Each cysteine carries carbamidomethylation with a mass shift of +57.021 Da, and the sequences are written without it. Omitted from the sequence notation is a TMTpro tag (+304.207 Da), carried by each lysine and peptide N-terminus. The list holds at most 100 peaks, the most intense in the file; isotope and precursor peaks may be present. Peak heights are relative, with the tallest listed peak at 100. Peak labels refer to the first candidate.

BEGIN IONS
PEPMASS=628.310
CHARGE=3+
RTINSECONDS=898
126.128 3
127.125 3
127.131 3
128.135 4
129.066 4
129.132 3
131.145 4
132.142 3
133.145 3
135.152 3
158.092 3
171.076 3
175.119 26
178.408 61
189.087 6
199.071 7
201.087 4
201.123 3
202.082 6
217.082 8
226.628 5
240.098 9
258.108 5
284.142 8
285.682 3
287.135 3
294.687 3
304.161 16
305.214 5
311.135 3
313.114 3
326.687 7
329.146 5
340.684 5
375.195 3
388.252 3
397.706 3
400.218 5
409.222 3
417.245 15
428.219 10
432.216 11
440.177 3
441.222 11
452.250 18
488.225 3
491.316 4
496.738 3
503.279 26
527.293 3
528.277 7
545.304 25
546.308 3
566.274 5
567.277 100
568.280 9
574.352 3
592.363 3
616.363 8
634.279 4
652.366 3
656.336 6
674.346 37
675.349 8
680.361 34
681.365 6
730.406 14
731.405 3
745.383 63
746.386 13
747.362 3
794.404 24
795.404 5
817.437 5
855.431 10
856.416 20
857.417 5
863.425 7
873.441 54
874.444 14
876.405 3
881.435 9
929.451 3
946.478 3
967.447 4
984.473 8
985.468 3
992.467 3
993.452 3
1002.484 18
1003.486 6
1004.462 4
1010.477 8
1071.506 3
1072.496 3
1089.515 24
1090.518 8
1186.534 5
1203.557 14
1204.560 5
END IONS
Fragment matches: 126.128: reporter ion, 127.125: reporter ion, 127.131: reporter ion, 128.135: reporter ion, 129.132: reporter ion, 131.145: reporter ion, 132.142: reporter ion, 133.145: reporter ion, 135.152: reporter ion, 158.092: y1-NH3, 175.119: y1, 189.087: internal SE-CO, 199.071: internal SE-H2O, 201.087: internal AE, 202.082: internal NS, 217.082: internal SE, 240.098: internal EQ-H2O, 258.108: internal EQ, 287.135: y2-NH3, 304.161: y2, 305.214: intact tag, 311.135: internal EQA-H2O, 329.146: internal EQA, 400.218: y3-NH3, 417.245: y3, 428.219: y7-H2O²⁺, 452.250: b1, 503.279: b2-CH4SO, 527.293: y4-H2O, 528.277: y4-NH3, 545.304: y4, 546.308: y4 isotope, 567.277: b2, 568.280: b2 isotope, 616.363: b3-CH4SO, 652.366: a3, 656.336: y5-H2O, 674.346: y5, 675.349: y5 isotope, 680.361: b3, 681.365: b3 isotope, 730.406: b4-CH4SO, 731.405: b4-CH4SO isotope, 745.383: y6, 746.386: y6 isotope, 794.404: b4, 795.404: b4 isotope, 817.437: b5-CH4SO, 855.431: y7-H2O, 856.416: y7-NH3, 857.417: y7-NH3 isotope, 863.425: b5-H2O, 873.441: y7, 874.444: y7 isotope, 881.435: b5, 946.478: b6-CH4SO, 984.473: y8-H2O, 992.467: b6-H2O, 993.452: b6-NH3, 1002.484: y8, 1003.486: y8 isotope, 1010.477: b6, 1071.506: y9-H2O, 1072.496: y9-NH3, 1089.515: y9, 1090.518: y9 isotope, 1186.534: y10-NH3, 1203.557: y10, 1204.560: y10 isotope
Peptide call: M(+15.99)DLNSEQAEQLER 0.99
Molecular formula: C70[13C]7H128N20[15N]2O30S; Monoisotopic mass: 1881.9063 Da; Matched intensity: 81%; Bonds covered: 12 of 12; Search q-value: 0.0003; Protein: Protein FAM98B (FAM98B, Q52LJ0); Protein positions: 197-209; Neutral mass: 1881.908 Da; Residues whose order the peaks leave open: none

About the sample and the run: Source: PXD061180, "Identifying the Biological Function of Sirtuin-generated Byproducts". The specimen is from Homo sapiens. Recorded for this sample: strain: HCT116; material: cell lysate; extract: soluble fraction after 48-58 °C heat gradient; multiplexed treatments: water control, O-acetyl-ADP-ribose, ADP-ribose, nicotinamide, NAD, AMP (1 mM each). Peptides were produced with trypsin as the protease. Instrument: Orbitrap Fusion Lumos, HCD.